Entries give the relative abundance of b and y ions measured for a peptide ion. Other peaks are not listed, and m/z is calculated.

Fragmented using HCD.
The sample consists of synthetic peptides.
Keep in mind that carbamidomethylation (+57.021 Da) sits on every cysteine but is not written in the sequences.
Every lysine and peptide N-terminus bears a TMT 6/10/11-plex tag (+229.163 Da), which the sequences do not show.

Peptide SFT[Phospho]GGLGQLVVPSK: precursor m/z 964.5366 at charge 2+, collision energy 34
317.202: 7 = b1,
376.276: 27 = y1,
463.308: 5 = y2,
464.271: 8 = b2,
560.361: 100 = y3,
645.285: 2 = b3,
659.429: 27 = y4,
758.497: 9 = y5,
871.581: 6 = y6,
872.412: 3 = b6,
1056.661: 6 = y8,
1057.492: 4 = b8,
1170.576: 3 = b9,
1269.644: 5 = b10,
1283.788: 5 = y11,
1368.713: 7 = b11

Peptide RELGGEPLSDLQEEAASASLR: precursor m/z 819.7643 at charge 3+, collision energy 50
175.119: 72 = y1,
193.639: 10 = b1++,
258.161: 11 = b2++,
288.203: 11 = y2,
314.703: 3 = b3++,
343.213: 9 = b4++,
371.724: 20 = b5++,
375.235: 10 = y3,
386.271: 24 = b1,
436.245: 48 = b6++,
446.272: 11 = y4,
484.772: 100 = b7++,
515.314: 11 = b2,
533.304: 17 = y5,
541.314: 10 = b8++,
584.830: 4 = b9++,
604.341: 18 = y6,
628.398: 4 = b3,
642.343: 32 = b10++,
675.378: 27 = y7,
685.419: 9 = b4,
742.441: 22 = b5,
762.915: 1 = b12++,
804.421: 17 = y8,
871.484: 50 = b6,
915.447: 6 = y18++,
933.464: 15 = y9,
968.536: 3 = b7,
1061.522: 6 = y10,
1081.620: 2 = b8,
1168.652: 2 = b9,
1174.606: 5 = y11,
1283.679: 18 = b10,
1289.633: 1 = y12,
1376.665: 1 = y13

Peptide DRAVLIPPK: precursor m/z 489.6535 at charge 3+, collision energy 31
237.168: 9 = y2++,
251.153: 6 = b2++,
285.694: 100 = y3++,
286.671: 4 = b3++,
336.206: 8 = b4++,
342.236: 1 = y4++,
345.197: 3 = b1,
376.276: 34 = y1,
392.748: 49 = b5++,
449.290: 94 = b6++,
473.328: 70 = y2,
497.816: 27 = b7++,
561.882: 4 = y8++,
570.381: 91 = y3,
671.404: 4 = b4,
683.465: 6 = y4,
784.488: 27 = b5,
897.572: 48 = b6

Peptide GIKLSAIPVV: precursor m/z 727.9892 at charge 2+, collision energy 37
217.155: 4 = y2,
287.192: 1 = b1,
314.207: 20 = y3,
400.276: 2 = b2,
427.292: 1 = y4,
479.328: 28 = b5++,
514.847: 100 = b6++,
571.389: 85 = b7++,
619.915: 5 = b8++,
669.450: 8 = b9++,
757.534: 3 = b3,
870.618: 3 = b4,
957.650: 6 = b5,
1028.687: 19 = b6,
1141.771: 11 = b7

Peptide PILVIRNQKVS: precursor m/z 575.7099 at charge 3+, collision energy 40
106.050: 2 = y1,
440.307: 53 = b2,
461.326: 19 = b6++,
518.347: 4 = b7++,
537.335: 5 = y7++,
553.391: 100 = b3,
562.376: 21 = y3,
586.869: 13 = y8++,
643.411: 18 = y9++,
652.460: 75 = b4,
690.435: 11 = y4,
699.953: 7 = y10++,
765.544: 20 = b5,
804.478: 30 = y5,
1163.746: 4 = b8,
1285.815: 6 = y9

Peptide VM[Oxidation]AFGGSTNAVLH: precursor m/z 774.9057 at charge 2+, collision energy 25
156.077: 100 = y1,
269.161: 72 = y2,
329.239: 6 = b1,
368.229: 9 = y3,
439.266: 3 = y4,
476.274: 2 = b2,
654.357: 1 = y6,
694.380: 6 = b4,
751.401: 3 = b5,
808.422: 4 = b6,
855.432: 2 = y9,
895.455: 5 = b7,
996.502: 4 = b8,
1002.500: 1 = y10,
1110.545: 5 = b9,
1181.582: 15 = b10,
1220.573: 2 = y12,
1280.651: 37 = b11,
1393.735: 38 = b12

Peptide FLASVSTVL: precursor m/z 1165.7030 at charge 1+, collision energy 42
377.239: 100 = b1,
490.323: 60 = b2,
561.360: 50 = b3,
648.392: 35 = b4,
747.460: 6 = b5,
834.492: 4 = b6

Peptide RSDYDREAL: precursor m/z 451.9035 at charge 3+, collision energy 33
132.102: 16 = y1,
193.639: 4 = b1++,
203.139: 4 = y2,
237.155: 4 = b2++,
294.669: 100 = b3++,
376.200: 2 = b4++,
433.714: 27 = b5++,
488.283: 13 = y4,
766.373: 24 = y6

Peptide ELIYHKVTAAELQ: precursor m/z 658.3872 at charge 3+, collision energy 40
147.076: 100 = y1,
260.160: 26 = y2,
359.213: 37 = b1,
443.255: 39 = b5++,
472.297: 78 = b2,
585.381: 89 = b3,
621.884: 57 = b6++,
671.418: 24 = b7++,
721.942: 28 = b8++,
748.444: 93 = b4,
757.461: 38 = b9++,
792.979: 28 = b10++,
857.501: 22 = b11++,
885.503: 12 = b5,
1088.651: 2 = y8